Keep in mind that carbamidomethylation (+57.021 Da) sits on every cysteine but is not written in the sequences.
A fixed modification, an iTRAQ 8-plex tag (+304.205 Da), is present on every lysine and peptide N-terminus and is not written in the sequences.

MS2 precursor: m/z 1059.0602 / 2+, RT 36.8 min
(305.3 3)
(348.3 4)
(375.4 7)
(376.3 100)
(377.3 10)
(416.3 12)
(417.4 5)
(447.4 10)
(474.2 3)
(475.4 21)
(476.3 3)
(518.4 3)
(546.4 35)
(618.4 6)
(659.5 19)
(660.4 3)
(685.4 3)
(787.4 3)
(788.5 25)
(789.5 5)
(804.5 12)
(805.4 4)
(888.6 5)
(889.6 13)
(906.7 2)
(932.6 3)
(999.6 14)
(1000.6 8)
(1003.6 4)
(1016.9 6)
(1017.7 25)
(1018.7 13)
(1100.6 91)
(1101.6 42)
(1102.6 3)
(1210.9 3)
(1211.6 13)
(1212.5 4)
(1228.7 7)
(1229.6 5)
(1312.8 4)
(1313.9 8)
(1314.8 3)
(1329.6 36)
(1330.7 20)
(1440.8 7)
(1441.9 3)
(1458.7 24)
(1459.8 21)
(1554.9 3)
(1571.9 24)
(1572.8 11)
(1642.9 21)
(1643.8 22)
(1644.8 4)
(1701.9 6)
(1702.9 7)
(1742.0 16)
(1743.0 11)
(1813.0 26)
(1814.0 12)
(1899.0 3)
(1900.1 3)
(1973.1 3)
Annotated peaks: 416.3 (y4), 618.4 (y6), 804.5 (y8), 932.6 (y9), 1003.6 (y10), 1100.6 (y11), 1228.7 (y12), 1329.6 (y13), 1458.7 (y14), 1571.9 (y15), 1642.9 (y16), 1742.0 (y17), 376.3 (b1), 475.4 (b2), 546.4 (b3), 659.5 (b4), 788.5 (b5), 889.6 (b6), 1017.7 (b7), 1313.9 (b10), 1701.9 (b14), 787.4 (y8-NH3), 1211.6 (y12-NH3), 1312.8 (y13-NH3), 1440.8 (y14-H2O), 1554.9 (y15-NH3), 999.6 (b7-H2O), 348.3 (a1), 447.4 (a2), 518.4 (a3), 377.3 (b1 M+1), 417.4 (y4 M+1), 476.3 (b2 M+1), 660.4 (b4 M+1), 789.5 (b5 M+1), 805.4 (y8 M+1), 1018.7 (b7 M+1), 1101.6 (y11 M+1), 1212.5 (y12-NH3 M+1), 1229.6 (y12 M+1), 1314.8 (b10 M+1), 1330.7 (y13 M+1), 1441.9 (y14-H2O M+1), 1459.8 (y14 M+1), 1572.8 (y15 M+1), 1643.8 (y16 M+1), 1702.9 (b14 M+1), 1743.0 (y17 M+1)
Sequences that fit:
- AVAIETQPAQGESDAVAR (0.99)
Explained intensity: 89%; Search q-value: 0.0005; Protein: Microtubule-associated protein 6 (Map6, Q63560); Residues: 60-77; Observed mass: 2116.106 Da; Residues whose order the peaks leave open: G11-E12, S13-D14, A15-R18

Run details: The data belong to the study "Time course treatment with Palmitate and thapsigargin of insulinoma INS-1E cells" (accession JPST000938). The specimen is from Rattus rattus. Protease used: trypsin. For these measurements the instrument was LTQ Orbitrap Velos and fragmentation was done by CID. Fragments were measured at unit resolution, so match them within 0.5 m/z.